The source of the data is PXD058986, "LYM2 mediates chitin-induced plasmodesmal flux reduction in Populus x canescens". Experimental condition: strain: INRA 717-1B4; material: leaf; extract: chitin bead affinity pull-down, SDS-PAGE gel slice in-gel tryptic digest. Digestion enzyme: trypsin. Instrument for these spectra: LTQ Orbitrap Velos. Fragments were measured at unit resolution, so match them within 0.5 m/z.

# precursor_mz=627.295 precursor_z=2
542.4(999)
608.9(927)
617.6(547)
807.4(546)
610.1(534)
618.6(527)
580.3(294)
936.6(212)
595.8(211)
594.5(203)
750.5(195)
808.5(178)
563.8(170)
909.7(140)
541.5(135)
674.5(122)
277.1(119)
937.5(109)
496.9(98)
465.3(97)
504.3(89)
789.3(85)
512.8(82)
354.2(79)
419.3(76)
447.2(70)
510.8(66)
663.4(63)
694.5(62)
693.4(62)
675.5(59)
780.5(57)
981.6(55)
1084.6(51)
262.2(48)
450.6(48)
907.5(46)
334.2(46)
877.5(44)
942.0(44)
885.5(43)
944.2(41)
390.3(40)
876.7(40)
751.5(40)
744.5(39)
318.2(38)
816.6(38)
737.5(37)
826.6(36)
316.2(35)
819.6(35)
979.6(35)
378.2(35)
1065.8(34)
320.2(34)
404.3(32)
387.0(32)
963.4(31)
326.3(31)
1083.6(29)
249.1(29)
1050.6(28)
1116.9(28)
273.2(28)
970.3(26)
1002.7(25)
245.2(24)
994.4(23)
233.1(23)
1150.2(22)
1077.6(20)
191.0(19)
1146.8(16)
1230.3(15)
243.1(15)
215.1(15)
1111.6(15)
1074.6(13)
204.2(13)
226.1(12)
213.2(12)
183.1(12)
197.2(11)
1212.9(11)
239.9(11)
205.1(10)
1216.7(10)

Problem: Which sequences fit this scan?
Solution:
  GIFEGGLDNM(ox)GK, probability 0.99

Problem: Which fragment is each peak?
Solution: 204.2 [y_2] | 318.2 [b_3] | 334.2 [y_3-17] | 404.3 [y_8^2+] | 419.3 [a_4] | 465.3 [y_4] | 504.3 [b_5] | 542.4 [y_10^2+] | 580.3 [y_5] | 674.5 [b_7] | 693.4 [y_6] | 750.5 [y_7] | 751.5 [y_7 M+1] | 789.3 [b_8 or y_8-18] | 807.4 [y_8] | 808.5 [y_8 M+1] | 885.5 [b_9-18] | 936.6 [y_9] | 937.5 [y_9 M+1] | 1050.6 [b_10] | 1083.6 [y_10]

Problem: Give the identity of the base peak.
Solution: Ion y_10^2+ is the peak at m/z 542.4: the last 10 residues (FEGGLDNMGK), charge 2+.